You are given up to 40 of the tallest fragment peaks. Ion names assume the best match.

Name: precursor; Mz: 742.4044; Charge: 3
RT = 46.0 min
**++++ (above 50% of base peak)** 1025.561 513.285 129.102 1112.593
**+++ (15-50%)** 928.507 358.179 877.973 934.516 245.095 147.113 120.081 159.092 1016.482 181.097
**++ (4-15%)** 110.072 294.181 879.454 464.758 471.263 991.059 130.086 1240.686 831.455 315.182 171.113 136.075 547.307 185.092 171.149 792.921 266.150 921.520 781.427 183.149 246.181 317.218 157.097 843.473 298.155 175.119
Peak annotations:
- 147.113: y1 +K
- 246.181: y2 +V
- 317.218: y3 +A
- 547.307: y5 +TE
- 831.455: y8 +GQV
- 928.507: y9 +P
- 464.758: y9^2
- 1025.561: y10 +P
- 513.285: y10^2
- 1112.593: y11 +S
- 1240.686: y12 +K
- 792.921: y15^2 +GTW
- 877.973: y17^2 +GL
- 934.516: y18^2 +L
- 991.059: y19^2 +I
- 245.095: b2 +M[Oxidation]P
- 358.179: b3 +I
- 471.263: b4 +L
- 129.102: y1-H2O
- 130.086: y1-NH3
- 315.182: y6-NH3^2
- 181.097: b2-CH4SO
- 294.181: b3-CH4SO
- 781.427: b8-H2O
- 921.520: b9-CH4SO
- 157.097: internal-SP-CO
- 171.113: internal-LG
- 185.092: internal-SP
- 159.092: Imm-W
Putative peptide: M[Oxidation]PILGLGTWKSPPGQVTEAVK (99%)
Molecular formula: C101H165N25O29S | Precursor error: -0.5 ppm | Intensity explained: 85% | Bonds covered: 13 of 20 | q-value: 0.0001 | Measured neutral mass: 2224.191 Da | Stretches of unproven order: M1-P2, G5-L6, G7-W9, G14-V16, T17-E18

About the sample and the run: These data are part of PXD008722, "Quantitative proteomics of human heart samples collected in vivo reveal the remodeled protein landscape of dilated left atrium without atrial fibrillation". This one is from Homo sapiens. Sample details: material: right atrium biopsy; clinical group: mitral valve regurgitation; fraction: 6. Enzyme: trypsin. Setup: Q Exactive, HCD.